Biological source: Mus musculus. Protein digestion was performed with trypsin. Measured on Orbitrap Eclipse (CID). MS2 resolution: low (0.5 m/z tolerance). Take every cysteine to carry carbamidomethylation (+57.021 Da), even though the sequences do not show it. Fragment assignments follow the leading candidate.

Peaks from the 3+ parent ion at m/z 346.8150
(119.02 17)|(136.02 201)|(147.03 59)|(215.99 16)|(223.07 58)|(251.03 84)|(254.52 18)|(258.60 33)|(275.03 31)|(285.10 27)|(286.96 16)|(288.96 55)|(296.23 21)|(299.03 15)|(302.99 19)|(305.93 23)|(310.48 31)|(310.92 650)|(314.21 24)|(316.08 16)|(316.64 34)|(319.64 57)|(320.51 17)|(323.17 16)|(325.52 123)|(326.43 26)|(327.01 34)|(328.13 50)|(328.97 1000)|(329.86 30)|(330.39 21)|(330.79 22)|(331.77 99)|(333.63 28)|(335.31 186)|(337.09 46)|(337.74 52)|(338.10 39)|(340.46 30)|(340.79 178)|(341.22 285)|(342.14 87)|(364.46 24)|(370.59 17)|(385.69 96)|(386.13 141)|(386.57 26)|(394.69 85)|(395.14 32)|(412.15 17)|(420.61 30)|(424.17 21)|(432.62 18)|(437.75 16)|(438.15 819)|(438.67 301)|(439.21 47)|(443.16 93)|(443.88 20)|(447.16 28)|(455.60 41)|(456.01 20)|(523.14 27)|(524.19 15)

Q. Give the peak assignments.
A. 147.03: y1; 523.14: y4; 394.69: y6 2+; 438.15: y7 2+; 251.03: b2; 385.69: y6-H2O 2+; 223.07: a2; 340.79: p-H2O 3+; 136.02: immonium Y

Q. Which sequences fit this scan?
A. YSQHDM[Oxidation]NK
P(correct): 95%

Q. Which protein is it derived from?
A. Annexin A1 (Anxa1, P10107), residues 243 to 250.